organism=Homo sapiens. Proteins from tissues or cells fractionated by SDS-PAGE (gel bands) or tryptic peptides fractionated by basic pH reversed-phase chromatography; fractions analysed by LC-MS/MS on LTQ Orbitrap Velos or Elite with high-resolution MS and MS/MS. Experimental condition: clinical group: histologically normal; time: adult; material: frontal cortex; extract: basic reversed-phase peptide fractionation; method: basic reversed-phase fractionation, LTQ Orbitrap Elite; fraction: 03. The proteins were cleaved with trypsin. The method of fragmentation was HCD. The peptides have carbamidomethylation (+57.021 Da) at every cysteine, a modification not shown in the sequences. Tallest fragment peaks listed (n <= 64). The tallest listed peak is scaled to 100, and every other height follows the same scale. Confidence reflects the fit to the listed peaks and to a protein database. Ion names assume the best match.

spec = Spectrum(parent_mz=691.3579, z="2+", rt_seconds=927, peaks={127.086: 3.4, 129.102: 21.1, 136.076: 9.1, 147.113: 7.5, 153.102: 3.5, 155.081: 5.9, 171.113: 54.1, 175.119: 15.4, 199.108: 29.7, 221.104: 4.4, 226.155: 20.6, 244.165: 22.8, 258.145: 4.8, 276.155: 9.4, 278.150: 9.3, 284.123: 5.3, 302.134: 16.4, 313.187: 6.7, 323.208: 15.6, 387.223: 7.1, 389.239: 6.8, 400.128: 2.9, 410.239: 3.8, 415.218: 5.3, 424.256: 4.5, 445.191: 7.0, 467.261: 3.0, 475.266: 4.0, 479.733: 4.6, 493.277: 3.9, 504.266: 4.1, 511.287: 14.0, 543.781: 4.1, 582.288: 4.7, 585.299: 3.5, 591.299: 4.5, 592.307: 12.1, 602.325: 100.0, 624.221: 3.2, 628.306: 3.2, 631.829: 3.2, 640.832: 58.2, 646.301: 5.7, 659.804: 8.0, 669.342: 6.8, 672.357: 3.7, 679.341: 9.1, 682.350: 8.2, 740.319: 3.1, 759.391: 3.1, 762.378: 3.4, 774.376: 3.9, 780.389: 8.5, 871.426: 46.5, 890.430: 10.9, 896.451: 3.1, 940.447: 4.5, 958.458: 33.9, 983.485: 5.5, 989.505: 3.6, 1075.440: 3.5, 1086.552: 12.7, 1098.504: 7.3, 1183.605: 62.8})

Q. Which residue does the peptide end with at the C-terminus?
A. Residue: arginine (R).

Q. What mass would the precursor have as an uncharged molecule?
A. That works out to 1380.701 Da: (m/z − 1.00728) × 2.

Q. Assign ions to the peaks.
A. y1 +R (175.119); y5 (602.325); y7 +GD (774.376); y8 +P (871.426); y9 +S (958.458); y9++ (479.733); y10 +K (1086.552); y10++ (543.781); y11 +P (1183.605); y11++ (592.307); y12++ +P (640.832); b2 +TP (199.108); b4 +PK (424.256); b5 +S (511.287); b8 +PGD (780.389); y5-NH3 (585.299); y9-H2O (940.447); y12-H2O++ (631.829); b3-H2O (278.150); b5-H2O (493.277); b8-H2O (762.378); a2 (171.113); precursor-H2O++ (682.350); internal-PG-CO (127.086); internal-PG (155.081); internal-PK (226.155); internal-PKS (313.187); internal-PPK (323.208); internal-PPKS (410.239); internal-PKSPG (467.261); internal-PKSPGD (582.288)

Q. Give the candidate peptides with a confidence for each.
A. TPPKSPGDPSKDR [99%]

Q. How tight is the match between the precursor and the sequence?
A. Against the calculated m/z of 691.3571, the error is +1.1 ppm.

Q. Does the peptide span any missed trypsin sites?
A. 2 (after K4 and K11).

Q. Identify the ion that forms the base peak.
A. Ion y5 is the peak at m/z 602.325: the last 5 residues (PSKDR), charge 1+.